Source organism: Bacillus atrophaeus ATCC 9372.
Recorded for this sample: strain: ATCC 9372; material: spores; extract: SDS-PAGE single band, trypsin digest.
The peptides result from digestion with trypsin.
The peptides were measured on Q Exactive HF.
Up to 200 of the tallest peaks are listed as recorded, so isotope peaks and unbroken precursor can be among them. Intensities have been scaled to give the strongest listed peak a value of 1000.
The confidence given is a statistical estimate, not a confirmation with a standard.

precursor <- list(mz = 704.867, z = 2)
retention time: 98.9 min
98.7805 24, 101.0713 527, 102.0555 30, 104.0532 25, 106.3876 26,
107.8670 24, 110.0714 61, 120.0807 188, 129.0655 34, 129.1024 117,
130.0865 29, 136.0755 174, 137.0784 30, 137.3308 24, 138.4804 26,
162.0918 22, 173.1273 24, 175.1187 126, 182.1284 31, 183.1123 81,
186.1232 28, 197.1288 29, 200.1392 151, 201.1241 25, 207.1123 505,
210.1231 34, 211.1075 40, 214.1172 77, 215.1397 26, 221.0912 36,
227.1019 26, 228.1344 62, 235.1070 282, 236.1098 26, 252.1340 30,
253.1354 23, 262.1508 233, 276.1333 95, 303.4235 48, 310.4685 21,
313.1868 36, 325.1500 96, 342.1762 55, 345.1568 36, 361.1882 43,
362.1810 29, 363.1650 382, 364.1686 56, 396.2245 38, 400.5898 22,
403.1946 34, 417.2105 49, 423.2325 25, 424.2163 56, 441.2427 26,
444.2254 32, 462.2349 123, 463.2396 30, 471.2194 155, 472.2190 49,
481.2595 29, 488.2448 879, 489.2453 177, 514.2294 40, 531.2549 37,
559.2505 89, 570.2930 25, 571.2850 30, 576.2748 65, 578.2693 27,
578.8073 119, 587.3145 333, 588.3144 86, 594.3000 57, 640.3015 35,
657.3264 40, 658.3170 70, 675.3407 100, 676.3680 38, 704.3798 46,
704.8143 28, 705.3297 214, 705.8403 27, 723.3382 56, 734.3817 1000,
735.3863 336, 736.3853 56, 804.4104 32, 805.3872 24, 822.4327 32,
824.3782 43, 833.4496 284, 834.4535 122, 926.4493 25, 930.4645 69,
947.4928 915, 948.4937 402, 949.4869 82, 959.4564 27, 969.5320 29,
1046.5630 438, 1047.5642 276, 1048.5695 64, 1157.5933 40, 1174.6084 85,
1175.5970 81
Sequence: SFQVNVFVPESR, very high
Modified residues: none | Molecular formula: C64H97N17O19 | Cleavages seen: 9 of 11 | Protein's organism: Bacillus atrophaeus
Marked peaks: 175.1187 -> y1 | 262.1508 -> y2 | 488.2448 -> y4 | 587.3145 -> y5 | 734.3817 -> y6 | 833.4496 -> y7 | 947.4928 -> y8 | 1046.5630 -> y9 | 1174.6084 -> y10 | 235.1070 -> b2 | 363.1650 -> b3 | 462.2349 -> b4 | 576.2748 -> b5 | 675.3407 -> b6 | 471.2194 -> y4-NH3 | 570.2930 -> y5-NH3 | 930.4645 -> y8-NH3 | 1157.5933 -> y10-NH3 | 578.8073 -> y10-H2O(2+) | 345.1568 -> b3-H2O | 444.2254 -> b4-H2O | 559.2505 -> b5-NH3 | 658.3170 -> b6-NH3 | 804.4104 -> b7-H2O | 805.3872 -> b7-NH3 | 207.1123 -> a2 | 186.1232 -> internal-VN-CO | 197.1288 -> internal-VP | 200.1392 -> internal-QV-CO | 214.1172 -> internal-VN | 227.1019 -> internal-PE | 228.1344 -> internal-QV | 276.1333 -> internal-FQ | 313.1868 -> internal-VNV | 342.1762 -> internal-QVN | 361.1882 -> internal-NVF | 441.2427 -> internal-QVNV | 489.2453 -> internal-FQVN | 101.0713 -> imm(Q) | 102.0555 -> imm(E) | 120.0807 -> imm(F) | 236.1098 -> b2 isotope | 364.1686 -> b3 isotope | 463.2396 -> b4 isotope | 472.2190 -> y4-NH3 isotope | 588.3144 -> y5 isotope | 735.3863 -> y6 isotope | 736.3853 -> y6 2nd isotope | 834.4535 -> y7 isotope | 948.4937 -> y8 isotope | 1047.5642 -> y9 isotope | 1048.5695 -> y9 2nd isotope